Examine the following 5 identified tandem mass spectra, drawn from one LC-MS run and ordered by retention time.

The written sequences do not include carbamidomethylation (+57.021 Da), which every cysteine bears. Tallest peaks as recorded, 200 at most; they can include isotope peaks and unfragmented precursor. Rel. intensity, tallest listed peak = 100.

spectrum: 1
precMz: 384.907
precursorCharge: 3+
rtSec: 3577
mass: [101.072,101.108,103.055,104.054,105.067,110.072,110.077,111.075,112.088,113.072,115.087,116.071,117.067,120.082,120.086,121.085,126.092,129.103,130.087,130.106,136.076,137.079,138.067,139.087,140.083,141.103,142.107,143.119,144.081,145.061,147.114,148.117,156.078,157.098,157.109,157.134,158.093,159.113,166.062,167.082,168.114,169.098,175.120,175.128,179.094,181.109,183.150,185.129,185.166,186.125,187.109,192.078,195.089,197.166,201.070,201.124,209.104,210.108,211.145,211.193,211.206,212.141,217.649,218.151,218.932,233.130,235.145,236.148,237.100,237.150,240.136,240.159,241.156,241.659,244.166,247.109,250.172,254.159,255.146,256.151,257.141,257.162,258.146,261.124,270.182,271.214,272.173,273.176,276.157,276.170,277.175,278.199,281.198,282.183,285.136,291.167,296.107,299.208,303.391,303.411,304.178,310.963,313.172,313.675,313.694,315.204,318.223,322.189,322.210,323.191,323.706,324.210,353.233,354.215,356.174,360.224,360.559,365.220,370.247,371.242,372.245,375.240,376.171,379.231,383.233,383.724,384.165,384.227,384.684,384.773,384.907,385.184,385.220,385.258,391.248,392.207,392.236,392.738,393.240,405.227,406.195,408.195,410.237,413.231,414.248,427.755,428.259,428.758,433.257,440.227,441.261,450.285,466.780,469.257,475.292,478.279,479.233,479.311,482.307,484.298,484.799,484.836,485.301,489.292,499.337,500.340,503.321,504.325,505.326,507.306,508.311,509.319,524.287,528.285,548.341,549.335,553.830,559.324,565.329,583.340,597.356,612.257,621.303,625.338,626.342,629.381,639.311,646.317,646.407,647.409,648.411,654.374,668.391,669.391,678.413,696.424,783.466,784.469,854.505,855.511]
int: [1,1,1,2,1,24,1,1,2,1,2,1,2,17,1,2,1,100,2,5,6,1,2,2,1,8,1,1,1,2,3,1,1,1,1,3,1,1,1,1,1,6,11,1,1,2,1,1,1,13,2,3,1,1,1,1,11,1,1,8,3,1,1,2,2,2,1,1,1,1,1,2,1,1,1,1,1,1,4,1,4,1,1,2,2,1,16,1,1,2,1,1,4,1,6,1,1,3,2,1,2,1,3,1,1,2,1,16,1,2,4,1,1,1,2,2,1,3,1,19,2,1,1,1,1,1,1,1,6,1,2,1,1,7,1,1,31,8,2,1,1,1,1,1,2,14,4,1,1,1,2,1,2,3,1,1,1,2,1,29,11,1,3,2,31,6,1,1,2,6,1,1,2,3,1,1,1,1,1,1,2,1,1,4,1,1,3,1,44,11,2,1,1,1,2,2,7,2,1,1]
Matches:
1) GKLAHFKVPR, 0.99
Calculated monoisotopic mass: 1151.6927 Da | Order not fixed by the main ion series: none
Peak assignments:
101.11 K immonium
110.07 H immonium
111.08 H immonium iso1
112.09 R-NH3 immonium
120.08 F immonium
121.09 F immonium iso1
141.10 b3-H2O^2+
157.11 y1-H2O
157.13 int. LA-CO
158.09 y1-NH3
168.11 b2-H2O
169.10 b2-NH3
175.12 y1
181.11 int. AH-CO
185.13 int. LA
186.13 b2
209.10 int. AH
210.11 int. AH iso1
250.17 y4^2+
254.16 b5^2+
255.15 y2-NH3
256.15 y2-NH3 iso1
257.14 int. HF-CO
258.15 int. HF-CO iso1
271.21 a3
272.17 y2
273.18 y2 iso1
276.17 int. FK
277.18 int. FK iso1
281.20 b3-H2O
282.18 b3-NH3
285.14 int. HF
299.21 b3
322.19 int. LAH
323.19 int. LAH iso1
323.71 y5^2+
324.21 y5^2+ iso1
353.23 y3-H2O
354.22 y3-NH3
356.17 int. AHF
370.25 b4
371.24 y3
372.25 y3 iso1
375.24 int. FKV
379.23 p-NH3^3+
384.91 p^3+
392.24 y6^2+
392.74 y6^2+ iso1
393.24 y6^2+ iso2
413.23 int. HFK
427.76 y7^2+
428.26 y7^2+ iso1
428.76 y7^2+ iso2
450.29 int. KLAH
469.26 int. LAHF
479.31 a5
482.31 y4-NH3
484.30 y8^2+
484.80 y8^2+ iso1
485.30 y8^2+ iso2
489.29 b5-H2O
499.34 y4
500.34 y4 iso1
507.31 b5
508.31 b5 iso1
509.32 b5 iso2
548.34 y9^2+
629.38 y5-NH3
646.41 y5
647.41 y5 iso1
648.41 y5 iso2
654.37 b6
783.47 y6
784.47 y6 iso1
854.51 y7
855.51 y7 iso1

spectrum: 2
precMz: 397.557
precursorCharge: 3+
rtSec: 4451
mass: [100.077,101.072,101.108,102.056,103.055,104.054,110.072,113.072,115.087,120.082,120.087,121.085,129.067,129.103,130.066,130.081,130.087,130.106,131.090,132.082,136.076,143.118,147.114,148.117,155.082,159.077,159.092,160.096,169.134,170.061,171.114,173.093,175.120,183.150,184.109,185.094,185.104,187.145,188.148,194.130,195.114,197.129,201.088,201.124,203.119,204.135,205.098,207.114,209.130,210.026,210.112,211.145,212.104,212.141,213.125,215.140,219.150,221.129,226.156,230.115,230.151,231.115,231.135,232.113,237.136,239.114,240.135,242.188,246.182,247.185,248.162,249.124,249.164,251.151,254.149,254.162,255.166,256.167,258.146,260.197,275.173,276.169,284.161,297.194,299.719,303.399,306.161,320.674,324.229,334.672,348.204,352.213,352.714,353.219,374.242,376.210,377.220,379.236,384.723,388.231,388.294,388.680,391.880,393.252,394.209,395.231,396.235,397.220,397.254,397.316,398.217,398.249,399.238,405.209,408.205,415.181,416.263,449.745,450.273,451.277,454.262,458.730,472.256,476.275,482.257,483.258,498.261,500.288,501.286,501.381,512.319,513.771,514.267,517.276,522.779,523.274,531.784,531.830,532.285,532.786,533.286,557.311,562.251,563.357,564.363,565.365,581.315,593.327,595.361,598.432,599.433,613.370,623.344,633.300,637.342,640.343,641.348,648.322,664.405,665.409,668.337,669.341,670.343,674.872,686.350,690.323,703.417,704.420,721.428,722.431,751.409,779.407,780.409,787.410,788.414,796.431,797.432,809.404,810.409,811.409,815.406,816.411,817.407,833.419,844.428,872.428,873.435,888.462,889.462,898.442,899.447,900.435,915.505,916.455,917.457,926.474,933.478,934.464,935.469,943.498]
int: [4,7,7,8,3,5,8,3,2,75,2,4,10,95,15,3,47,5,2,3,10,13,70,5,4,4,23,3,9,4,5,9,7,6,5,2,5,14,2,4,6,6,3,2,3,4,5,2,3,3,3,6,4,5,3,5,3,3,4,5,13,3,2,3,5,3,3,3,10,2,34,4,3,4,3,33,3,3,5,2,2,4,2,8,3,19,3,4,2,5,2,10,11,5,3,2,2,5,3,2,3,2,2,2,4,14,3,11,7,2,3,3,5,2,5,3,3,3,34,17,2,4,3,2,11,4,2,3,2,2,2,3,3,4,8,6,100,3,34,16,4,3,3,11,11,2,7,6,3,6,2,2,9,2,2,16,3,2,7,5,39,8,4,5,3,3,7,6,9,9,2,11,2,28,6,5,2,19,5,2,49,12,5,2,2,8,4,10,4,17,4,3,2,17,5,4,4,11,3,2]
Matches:
1) KPRPMWFTK, 0.99
Calculated monoisotopic mass: 1189.6430 Da | Order not fixed by the main ion series: P4-M5
Peak assignments:
101.11 a1
104.05 M immonium
120.08 F immonium
121.09 F immonium iso1
129.10 y1-H2O
130.09 y1-NH3
131.09 y1-NH3 iso1
147.11 y1
148.12 y1 iso1
159.09 W immonium
160.10 W immonium iso1
209.13 b2-NH3
226.16 b2
230.15 y2-H2O
231.14 y2-NH3
248.16 y2
249.16 y2 iso1
377.22 y3-H2O
391.88 p-NH3^3+
395.23 y3
396.24 y3 iso1
405.21 y6^2+
415.18 int. PMW
472.26 b7^2+
482.26 int. PRPM
483.26 int. PRPM iso1
513.77 b8-H2O^2+
514.27 b8-NH3^2+
522.78 b8^2+
523.27 y8-NH3^2+
531.78 y8^2+
532.29 y8^2+ iso1
532.79 y8^2+ iso2
533.29 y8^2+ iso3
562.25 int. PMWF
581.32 y4
593.33 b5-NH3
668.34 int. PRPMW
669.34 int. PRPMW iso1
670.34 int. PRPMW iso2
779.41 b6-NH3
780.41 b6-NH3 iso1
796.43 b6
797.43 b6 iso1
809.40 y6
810.41 y6 iso1
811.41 y6 iso2
815.41 int. PRPMWF
816.41 int. PRPMWF iso1
817.41 int. PRPMWF iso2
915.51 a7
926.47 b7-NH3
943.50 b7

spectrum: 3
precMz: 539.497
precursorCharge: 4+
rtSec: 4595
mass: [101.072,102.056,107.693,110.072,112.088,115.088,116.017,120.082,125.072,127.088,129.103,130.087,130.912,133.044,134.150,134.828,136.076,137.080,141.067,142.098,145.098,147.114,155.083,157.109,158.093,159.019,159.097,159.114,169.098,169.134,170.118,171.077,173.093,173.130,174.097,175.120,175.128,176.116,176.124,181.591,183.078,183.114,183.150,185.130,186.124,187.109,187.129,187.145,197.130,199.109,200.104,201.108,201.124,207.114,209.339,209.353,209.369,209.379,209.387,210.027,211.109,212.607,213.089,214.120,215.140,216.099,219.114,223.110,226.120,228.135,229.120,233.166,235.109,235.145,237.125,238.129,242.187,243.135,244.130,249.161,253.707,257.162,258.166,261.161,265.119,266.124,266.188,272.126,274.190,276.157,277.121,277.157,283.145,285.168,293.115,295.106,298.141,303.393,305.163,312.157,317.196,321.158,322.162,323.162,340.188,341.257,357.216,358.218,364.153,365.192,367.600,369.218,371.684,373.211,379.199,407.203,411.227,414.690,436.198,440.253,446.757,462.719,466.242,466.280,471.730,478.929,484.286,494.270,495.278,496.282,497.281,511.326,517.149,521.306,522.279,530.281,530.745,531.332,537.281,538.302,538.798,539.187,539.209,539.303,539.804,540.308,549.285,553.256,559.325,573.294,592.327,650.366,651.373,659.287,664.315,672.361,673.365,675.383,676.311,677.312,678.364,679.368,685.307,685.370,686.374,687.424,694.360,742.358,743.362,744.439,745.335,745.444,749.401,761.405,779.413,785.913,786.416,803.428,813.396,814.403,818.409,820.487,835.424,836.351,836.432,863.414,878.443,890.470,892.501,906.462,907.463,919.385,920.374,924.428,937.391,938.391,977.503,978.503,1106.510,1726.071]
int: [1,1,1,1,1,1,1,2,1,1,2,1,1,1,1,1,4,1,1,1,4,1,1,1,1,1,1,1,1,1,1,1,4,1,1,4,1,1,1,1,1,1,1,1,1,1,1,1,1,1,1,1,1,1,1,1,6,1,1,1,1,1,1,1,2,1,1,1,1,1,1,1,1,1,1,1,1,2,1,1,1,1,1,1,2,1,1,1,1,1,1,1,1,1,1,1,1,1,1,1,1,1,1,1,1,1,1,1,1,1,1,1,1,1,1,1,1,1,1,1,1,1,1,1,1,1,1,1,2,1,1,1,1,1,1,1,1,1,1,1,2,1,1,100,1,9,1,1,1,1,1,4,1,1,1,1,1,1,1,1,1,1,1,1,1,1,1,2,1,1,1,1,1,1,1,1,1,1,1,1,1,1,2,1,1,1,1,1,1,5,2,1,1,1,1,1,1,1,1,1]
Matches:
1) QRFEDCTLYEAPDHM(ox)VK, 0.99
Calculated monoisotopic mass: 2153.9510 Da | Order not fixed by the main ion series: Q1-R2, F3-D5, P12-D13, H14-V16
Peak assignments:
101.07 a1
102.06 E immonium
110.07 H immonium
112.09 R-NH3 immonium
120.08 F immonium
129.10 y1-H2O
130.09 y1-NH3
133.04 C(cam) immonium
136.08 Y immonium
137.08 Y immonium iso1
147.11 y1
285.17 b2
371.68 y6^2+
407.20 y7^2+
462.72 y8-H2O^2+
466.28 y4-CH4SO
471.73 y8^2+
530.28 y4
553.26 y9^2+
659.29 b5-NH3
676.31 b5
677.31 b5 iso1
678.36 y6-CH4SO
679.37 y6-CH4SO iso1
742.36 y6
743.36 y6 iso1
749.40 y7-CH4SO
813.40 y7
814.40 y7 iso1
836.35 b6
878.44 y8-CH4SO
919.39 b7-H2O
924.43 y8-H2O
937.39 b7
938.39 b7 iso1

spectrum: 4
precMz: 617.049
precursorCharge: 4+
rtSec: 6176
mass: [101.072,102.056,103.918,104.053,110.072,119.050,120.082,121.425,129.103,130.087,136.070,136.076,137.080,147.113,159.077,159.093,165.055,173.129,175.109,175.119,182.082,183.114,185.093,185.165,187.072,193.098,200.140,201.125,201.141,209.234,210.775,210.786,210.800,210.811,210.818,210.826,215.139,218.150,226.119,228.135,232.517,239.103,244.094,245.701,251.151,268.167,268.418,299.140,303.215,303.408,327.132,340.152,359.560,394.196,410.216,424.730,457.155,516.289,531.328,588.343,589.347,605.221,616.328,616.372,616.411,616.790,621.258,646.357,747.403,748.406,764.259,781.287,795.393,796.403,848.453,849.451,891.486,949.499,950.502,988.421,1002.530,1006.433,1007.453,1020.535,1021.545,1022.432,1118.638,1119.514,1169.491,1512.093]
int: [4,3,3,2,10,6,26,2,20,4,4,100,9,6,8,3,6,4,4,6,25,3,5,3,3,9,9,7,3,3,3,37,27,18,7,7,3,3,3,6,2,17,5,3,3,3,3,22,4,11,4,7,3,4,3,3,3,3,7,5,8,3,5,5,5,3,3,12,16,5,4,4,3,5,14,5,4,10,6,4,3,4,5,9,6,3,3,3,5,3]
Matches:
1) YYENVHYDTFLATTTDVERK, 0.90
Calculated monoisotopic mass: 2464.1547 Da | Order not fixed by the main ion series: E3-L11, V17-E18
Peak assignments:
102.06 E immonium
110.07 H immonium
120.08 F immonium
129.10 y1-H2O
130.09 y1-NH3
136.08 Y immonium
137.08 Y immonium iso1
147.11 y1
299.14 a2
303.22 y2
327.13 b2
424.73 y7^2+
531.33 y4
646.36 y5
747.40 y6
748.41 y6 iso1
848.45 y7
849.45 y7 iso1
949.50 y8
950.50 y8 iso1
1002.53 y9-H2O
1020.54 y9
1021.55 y9 iso1

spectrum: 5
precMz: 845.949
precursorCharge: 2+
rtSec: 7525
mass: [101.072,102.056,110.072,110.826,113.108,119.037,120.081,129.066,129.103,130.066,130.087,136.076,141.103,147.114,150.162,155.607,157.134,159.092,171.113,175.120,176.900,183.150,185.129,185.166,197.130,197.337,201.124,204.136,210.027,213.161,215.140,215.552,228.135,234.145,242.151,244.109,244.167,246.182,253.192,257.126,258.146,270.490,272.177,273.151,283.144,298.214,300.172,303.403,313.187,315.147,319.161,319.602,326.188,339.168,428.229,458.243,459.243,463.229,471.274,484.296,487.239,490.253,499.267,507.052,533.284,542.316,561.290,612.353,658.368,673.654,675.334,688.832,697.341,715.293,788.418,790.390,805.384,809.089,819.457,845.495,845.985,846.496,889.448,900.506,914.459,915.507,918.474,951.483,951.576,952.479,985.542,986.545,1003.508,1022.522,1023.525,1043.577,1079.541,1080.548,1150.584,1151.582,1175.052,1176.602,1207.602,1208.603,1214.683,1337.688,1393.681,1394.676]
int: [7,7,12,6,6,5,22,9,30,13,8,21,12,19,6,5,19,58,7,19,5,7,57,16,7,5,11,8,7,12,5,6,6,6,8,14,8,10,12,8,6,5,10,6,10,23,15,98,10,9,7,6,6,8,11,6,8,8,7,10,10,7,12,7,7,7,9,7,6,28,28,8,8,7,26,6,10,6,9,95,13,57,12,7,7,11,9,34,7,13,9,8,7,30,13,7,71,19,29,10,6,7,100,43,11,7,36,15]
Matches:
1) LAIWGAGAYLNADEVK, 0.99
Calculated monoisotopic mass: 1689.8726 Da | Order not fixed by the main ion series: L1-A2, D13-E14
Peak assignments:
101.07 int. GA-CO
102.06 E immonium
129.07 int. GA
129.10 y1-H2O
130.09 y1-NH3
136.08 Y immonium
147.11 y1
157.13 a2
159.09 W immonium
185.13 b2
228.14 int. LN
244.11 int. WG
246.18 y2
257.13 int. GAGA
272.18 int. IW-CO
298.21 b3
300.17 int. IW
315.15 int. WGA
428.23 int. AIWG
484.30 b4
490.25 y4
561.29 y5
612.35 b6
675.33 y6
688.83 y13-NH3^2+
697.34 y13^2+
788.42 y7
951.48 y8
952.48 y8 iso1
1022.52 y9
1023.53 y9 iso1
1079.54 y10
1080.55 y10 iso1
1150.58 y11
1151.58 y11 iso1
1207.60 y12
1208.60 y12 iso1
1393.68 y13
1394.68 y13 iso1

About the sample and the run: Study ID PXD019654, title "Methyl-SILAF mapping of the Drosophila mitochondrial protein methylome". The sample is from Drosophila melanogaster. The study maps mitochondrial protein methylation in Drosophila larvae using stable isotope labelling of amino acids in flies (methyl-SILAF) on holidic food. These runs appear to test whether folate species contribute methyl groups to proteins: larvae were fed heavy-labelled serine and total lysates were compared with a background run. The sample was digested using trypsin. These are HCD spectra.